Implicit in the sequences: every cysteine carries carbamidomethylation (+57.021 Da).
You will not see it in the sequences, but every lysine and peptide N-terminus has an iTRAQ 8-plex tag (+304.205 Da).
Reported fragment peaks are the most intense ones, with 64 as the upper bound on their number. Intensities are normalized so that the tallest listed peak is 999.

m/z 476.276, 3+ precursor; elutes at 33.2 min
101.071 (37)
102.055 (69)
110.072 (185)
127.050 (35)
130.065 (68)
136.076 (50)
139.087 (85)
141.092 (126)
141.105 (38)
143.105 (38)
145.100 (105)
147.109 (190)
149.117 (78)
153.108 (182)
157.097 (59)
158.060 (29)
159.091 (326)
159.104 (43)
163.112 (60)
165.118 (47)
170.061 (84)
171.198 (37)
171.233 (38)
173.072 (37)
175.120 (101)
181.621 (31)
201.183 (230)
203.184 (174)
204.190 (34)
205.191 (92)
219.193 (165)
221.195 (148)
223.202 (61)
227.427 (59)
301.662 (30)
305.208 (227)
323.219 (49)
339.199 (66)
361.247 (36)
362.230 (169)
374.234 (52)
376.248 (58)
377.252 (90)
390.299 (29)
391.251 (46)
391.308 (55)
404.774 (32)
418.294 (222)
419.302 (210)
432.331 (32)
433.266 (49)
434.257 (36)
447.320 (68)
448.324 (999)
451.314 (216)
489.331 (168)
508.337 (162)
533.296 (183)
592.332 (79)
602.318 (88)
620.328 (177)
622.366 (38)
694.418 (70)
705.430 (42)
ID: GGNSIWGK
Reliability: confident
Other possibilities: -
Modified residues: only the fixed ones; Molecular formula: C50[13C]14H103N17[15N]2O17; Calculated monoisotopic mass: 1425.8190 Da; Explained intensity: 26%; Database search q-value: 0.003; Precursor neutral mass: 1425.806 Da; Residues the ladder does not order: G2-N3
Peak annotations: 159.091 is imm W | 305.208 is tag ion | 339.199 is y3-NH3 2+ | 362.230 is b1 | 391.251 is a2 | 451.314 is y1 | 508.337 is y2 | 533.296 is b3 | 592.332 is a4 | 602.318 is b4-H2O | 620.328 is b4 | 694.418 is y3

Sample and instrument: The sample originates from Capra hircus. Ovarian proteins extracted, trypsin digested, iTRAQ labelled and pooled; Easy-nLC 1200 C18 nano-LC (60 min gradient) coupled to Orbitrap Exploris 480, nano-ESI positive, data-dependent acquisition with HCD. The sample: strain: Anhui white goat; material: ovary; itraq mix: prepubertal and pubertal ovaries. The digest was prepared with trypsin.